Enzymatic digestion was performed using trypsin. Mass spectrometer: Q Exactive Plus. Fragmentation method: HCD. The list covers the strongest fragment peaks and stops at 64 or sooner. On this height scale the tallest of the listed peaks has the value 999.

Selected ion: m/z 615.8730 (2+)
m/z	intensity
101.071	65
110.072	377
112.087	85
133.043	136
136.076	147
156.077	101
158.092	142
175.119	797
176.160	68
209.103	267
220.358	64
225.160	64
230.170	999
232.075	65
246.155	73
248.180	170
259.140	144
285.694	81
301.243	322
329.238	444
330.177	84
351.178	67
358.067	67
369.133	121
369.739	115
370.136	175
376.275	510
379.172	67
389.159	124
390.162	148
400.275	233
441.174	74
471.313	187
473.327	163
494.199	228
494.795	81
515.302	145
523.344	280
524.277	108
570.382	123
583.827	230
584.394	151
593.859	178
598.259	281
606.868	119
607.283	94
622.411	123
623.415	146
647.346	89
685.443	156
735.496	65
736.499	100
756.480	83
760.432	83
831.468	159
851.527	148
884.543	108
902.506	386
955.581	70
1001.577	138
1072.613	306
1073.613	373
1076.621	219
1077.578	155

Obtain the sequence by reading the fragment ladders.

Charge 2+ and m/z 615.8730 put the neutral mass of the precursor at 1229.731 Da.

y series, read from the C-terminus, beginning at water plus a proton (19.018):
y1 175.119: +156.101 = R
y(n) 647.346: +472.227 = a gap, left open
y(n) 760.432: +113.086 = L/I
y(n) 831.468: +71.036 = A
y(n) 902.506: +71.038 = A
Remaining mass between the last y ion and MH+: 328.23 = V with the terminal +229.16

Stepping through the b ions from the N-terminus, beginning from a proton (1.007):
b1 329.238: +328.231 = V with the terminal +229.16
b2 400.275: +71.037 = A
b3 471.313: +71.038 = A
b4 584.394: +113.081 = L/I
b5 685.443: +101.049 = T
b6 756.480: +71.037 = A
b7 884.543: +128.063 = Q
b8 955.581: +71.038 = A
Difference between MH+ less water and the last b ion: 257.15 = a gap, perhaps R + T

b 955.581 plus y 175.119 differs from the neutral mass plus two protons by 101.05 = T

Peptide: (+229.16)-VAALTAQATR | calculated mass: 1229.729 Da. Note that the steps do not separate L from I.

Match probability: 0.99
Fragment matches:
- Imm-Q, 101.071
- Imm-R-NH3, 112.087
- y1-NH3, 158.092
- y1, 175.119
- intact tag, 230.170
- y2-NH3, 259.140
- a1, 301.243
- b1, 329.238
- y3-NH3, 330.177
- b2, 400.275
- b3, 471.313
- b4, 584.394
- prec-H2O++, 606.868
- y6, 647.346
- b5, 685.443
- b6, 756.480
- y7, 760.432
- y8, 831.468
- b7, 884.543
- y9, 902.506
- b8, 955.581